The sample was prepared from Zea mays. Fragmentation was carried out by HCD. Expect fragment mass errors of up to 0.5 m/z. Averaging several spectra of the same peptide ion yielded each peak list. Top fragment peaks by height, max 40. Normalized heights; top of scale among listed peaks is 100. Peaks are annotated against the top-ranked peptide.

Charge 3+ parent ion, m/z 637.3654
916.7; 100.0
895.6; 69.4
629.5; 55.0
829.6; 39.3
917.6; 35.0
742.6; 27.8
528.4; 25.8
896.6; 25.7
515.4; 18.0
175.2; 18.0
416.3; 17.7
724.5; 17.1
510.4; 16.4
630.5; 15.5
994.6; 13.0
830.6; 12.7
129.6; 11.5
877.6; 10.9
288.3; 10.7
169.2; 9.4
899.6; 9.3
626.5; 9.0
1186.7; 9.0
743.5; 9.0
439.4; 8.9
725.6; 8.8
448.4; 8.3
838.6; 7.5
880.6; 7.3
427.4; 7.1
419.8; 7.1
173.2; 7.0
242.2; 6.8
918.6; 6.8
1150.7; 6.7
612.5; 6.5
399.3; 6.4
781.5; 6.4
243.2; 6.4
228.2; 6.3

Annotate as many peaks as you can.
169.2 = b2-17, 175.2 = y1, 288.3 = y2, 416.3 = y3, 419.8 = b10^2, 427.4 = b5, 439.4 = b11-18^2, 448.4 = b11^2, 510.4 = b6-18, 515.4 = y4, 528.4 = b6, 612.5 = y5-17, 629.5 = y5, 630.5 = y5 iso1, 724.5 = b8, 742.6 = y6, 743.5 = y6 iso1, 781.5 = b9, 829.6 = y7, 830.6 = y7 iso1, 838.6 = b10, 877.6 = b11-18, 895.6 = b11, 896.6 = b11 iso1, 899.6 = y8-17, 916.7 = y8, 917.6 = y8 iso1, 994.6 = b12, 1150.7 = b14-18, 1186.7 = y12

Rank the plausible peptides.
KGGLATPVGGGVSSLNVQLR [near certain]

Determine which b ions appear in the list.
b5, b6, b8, b9, b10, b11 and b12.